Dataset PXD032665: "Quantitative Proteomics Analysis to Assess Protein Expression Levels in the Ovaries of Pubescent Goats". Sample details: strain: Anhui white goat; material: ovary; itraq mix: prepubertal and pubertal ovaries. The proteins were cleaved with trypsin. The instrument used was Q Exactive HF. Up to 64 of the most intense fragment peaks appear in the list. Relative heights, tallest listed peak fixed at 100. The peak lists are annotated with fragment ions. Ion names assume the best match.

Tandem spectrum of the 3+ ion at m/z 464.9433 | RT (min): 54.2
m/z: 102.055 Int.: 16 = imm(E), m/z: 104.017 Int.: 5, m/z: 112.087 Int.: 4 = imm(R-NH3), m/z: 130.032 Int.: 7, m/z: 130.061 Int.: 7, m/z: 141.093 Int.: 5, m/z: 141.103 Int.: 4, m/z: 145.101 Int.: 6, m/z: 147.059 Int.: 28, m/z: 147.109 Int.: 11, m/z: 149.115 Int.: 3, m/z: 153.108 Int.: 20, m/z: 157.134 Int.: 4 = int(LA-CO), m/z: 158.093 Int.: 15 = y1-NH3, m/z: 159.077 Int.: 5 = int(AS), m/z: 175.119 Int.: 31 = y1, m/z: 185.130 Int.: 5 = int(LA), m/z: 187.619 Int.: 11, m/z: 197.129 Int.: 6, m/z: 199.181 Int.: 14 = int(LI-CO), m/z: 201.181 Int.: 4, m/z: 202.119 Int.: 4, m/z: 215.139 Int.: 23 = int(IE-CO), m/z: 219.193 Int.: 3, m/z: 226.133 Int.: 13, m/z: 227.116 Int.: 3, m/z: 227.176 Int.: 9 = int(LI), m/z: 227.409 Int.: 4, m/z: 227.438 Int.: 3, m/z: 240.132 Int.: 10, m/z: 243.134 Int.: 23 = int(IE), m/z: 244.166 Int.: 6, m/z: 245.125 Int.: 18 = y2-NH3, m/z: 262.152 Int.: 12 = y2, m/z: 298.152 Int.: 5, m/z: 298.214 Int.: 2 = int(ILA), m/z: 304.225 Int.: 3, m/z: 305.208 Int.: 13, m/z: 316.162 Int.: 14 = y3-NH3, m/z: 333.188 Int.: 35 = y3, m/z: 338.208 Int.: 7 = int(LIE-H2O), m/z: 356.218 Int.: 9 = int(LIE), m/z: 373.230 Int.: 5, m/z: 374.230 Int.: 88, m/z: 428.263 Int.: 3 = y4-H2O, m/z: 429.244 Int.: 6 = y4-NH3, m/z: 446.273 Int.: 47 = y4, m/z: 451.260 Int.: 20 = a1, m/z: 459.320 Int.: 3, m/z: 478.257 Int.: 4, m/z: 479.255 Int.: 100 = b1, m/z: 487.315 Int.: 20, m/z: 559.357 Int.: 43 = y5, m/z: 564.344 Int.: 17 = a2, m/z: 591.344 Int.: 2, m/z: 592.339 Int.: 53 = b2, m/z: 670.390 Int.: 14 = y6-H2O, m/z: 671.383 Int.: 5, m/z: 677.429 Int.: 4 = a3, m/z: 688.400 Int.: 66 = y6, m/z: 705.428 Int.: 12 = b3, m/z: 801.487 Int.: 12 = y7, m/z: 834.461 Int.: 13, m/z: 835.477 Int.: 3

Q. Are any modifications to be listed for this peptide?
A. Yep: an iTRAQ 8-plex tag on the N-terminus and propionamide on C1.

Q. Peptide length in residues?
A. 9 residues.

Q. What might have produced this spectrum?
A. (itraq8)-C(pam)LIEILASR
Posterior probability: 0.90